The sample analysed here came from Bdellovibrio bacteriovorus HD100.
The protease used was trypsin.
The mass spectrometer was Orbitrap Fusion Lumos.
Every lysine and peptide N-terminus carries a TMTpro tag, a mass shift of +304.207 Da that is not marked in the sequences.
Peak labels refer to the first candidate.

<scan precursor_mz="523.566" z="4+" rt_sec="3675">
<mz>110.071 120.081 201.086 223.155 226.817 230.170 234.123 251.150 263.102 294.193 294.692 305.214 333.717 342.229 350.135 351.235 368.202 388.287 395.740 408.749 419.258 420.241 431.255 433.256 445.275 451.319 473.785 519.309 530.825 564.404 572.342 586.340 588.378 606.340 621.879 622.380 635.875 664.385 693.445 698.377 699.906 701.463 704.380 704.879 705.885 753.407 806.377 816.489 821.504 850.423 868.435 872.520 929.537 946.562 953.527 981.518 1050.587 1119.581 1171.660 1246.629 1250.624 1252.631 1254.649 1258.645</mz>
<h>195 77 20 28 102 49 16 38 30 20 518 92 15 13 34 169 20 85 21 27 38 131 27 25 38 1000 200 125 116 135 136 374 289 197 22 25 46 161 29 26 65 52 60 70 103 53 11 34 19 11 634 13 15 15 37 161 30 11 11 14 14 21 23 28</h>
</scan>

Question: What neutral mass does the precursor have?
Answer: First m/z − 1.00728, then × 4: 2090.235 Da.

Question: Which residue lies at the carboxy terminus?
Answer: K = lysine.

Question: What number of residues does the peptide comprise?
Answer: 14 residues in total.

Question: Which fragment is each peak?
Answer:
451.319 → y(1) +K
564.404 → y(2) +L
693.445 → y(3) +E
821.504 → y(5) +GA
395.740 → b(4)++
445.275 → b(5)++ +V
946.562 → b(6) +G
473.785 → b(6)++
586.340 → b(8)++ +PQ
635.875 → b(9)++ +V
664.385 → b(10)++ +G
699.906 → b(11)++ +A
872.520 → b(5)-NH3
929.537 → b(6)-NH3
519.309 → parent-NH3++++
305.214 → cleaved tag

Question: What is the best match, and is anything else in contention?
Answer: RIDTVGPQVGAELK
Chance of being right: 0.99
Alternative assignments: n/a

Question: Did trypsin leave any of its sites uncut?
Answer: No cut occurred after R1, so the count is 1.

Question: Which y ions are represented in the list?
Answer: y1, y2, y3 and y5.

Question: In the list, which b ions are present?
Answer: b4, b5, b6, b8, b9, b10 and b11.

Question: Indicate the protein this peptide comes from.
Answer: Protein-export membrane protein SecF (secF, Q6MKZ3), residues 132 to 145.